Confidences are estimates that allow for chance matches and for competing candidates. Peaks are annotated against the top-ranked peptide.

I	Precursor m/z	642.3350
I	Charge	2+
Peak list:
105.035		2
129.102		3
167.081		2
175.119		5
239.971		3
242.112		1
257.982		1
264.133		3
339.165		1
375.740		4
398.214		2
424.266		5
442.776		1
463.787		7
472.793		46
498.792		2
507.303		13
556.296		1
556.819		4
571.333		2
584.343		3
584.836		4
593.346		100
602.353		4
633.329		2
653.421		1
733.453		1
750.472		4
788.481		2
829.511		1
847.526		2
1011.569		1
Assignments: y1 at 175.12; b3-H3PO4 at 242.11; b4-H3PO4 at 339.17; y6++ at 375.74; y7++ at 424.27; y8++ at 472.79; y9-H3PO4++ at 507.30; y9++ at 556.30; precursor-H3PO4++ at 593.35; precursor-H2O++ at 633.33; y5 at 653.42; y6-NH3 at 733.45; y6 at 750.47; y7 at 847.53; b10-H3PO4 at 1011.57
Likeliest peptide: TAS(ph)PPPPPKRR
ID confidence: very high
Elemental formula: C53H91N18O17P
Error: +0.6 ppm
Share of listed intensity explained: 81%
From protein: Serine/arginine repetitive matrix protein 1 (Srrm1, Q52KI8)
Position in protein: 633-643

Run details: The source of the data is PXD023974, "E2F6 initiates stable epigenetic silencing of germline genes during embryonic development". Material from Mus musculus was analysed. Conditions of this sample: strain: E14TG2a embryonic stem cells; material: nuclear extract; genotype: 3xHA-E2F6 expressing; treatment: anti-HA immunoprecipitation. The experiment used Q Exactive Plus as its mass spectrometer.